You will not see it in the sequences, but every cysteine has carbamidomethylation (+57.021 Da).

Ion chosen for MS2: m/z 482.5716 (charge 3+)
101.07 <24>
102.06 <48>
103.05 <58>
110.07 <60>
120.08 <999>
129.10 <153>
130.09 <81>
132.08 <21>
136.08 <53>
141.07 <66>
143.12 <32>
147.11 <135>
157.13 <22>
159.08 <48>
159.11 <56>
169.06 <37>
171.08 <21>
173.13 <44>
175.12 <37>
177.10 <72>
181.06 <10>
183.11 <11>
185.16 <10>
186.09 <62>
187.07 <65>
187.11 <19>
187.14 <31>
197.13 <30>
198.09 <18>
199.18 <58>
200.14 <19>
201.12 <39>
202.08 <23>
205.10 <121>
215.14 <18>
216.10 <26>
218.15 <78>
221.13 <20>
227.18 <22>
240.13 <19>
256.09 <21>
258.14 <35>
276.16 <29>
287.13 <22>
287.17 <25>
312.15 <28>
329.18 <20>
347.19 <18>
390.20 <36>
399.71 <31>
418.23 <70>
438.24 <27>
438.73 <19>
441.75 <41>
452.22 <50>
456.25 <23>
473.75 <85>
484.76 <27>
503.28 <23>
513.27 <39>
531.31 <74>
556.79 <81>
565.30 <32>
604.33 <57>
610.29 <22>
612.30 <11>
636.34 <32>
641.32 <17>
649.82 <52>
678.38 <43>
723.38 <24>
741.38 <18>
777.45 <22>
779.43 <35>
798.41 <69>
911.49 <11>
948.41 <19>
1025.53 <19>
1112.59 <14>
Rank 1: FGESGGIGHTLNEK (confidence 99%)
Modifications: none
Calculated monoisotopic mass: 1444.6947 Da
Precursor mass error: -1.2 ppm
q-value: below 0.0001
Observed mass: 1444.693 Da
Peak identities: 102.06 = imm(E), 110.07 = imm(H), 120.08 = imm(F), 129.10 = y1-H2O, 130.09 = y1-NH3, 147.11 = y1, 159.08 = GE-CO internal, 169.06 = GE-H2O internal, 177.10 = a2, 187.07 = GE internal, 187.14 = TL-CO internal, 197.13 = TL-H2O internal, 202.08 = SGG internal, 205.10 = b2, 215.14 = TL internal, 258.14 = y2-H2O, 276.16 = y2, 329.18 = TLN internal, 390.20 = y3, 399.71 = y7^2, 456.25 = y8^2, 484.76 = y9^2, 503.28 = y4, 513.27 = y10^2, 556.79 = y11^2, 604.33 = y5, 612.30 = y12-H2O^2, 649.82 = y13^2, 723.38 = y6-H2O, 798.41 = y7, 911.49 = y8, 1025.53 = y10

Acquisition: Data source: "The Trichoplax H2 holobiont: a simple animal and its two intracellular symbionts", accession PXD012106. Species of origin: Trichoplax sp. H2. Sample conditions: material: whole animals. Proteolysis: trypsin. Which instrument and fragmentation? Q Exactive and HCD.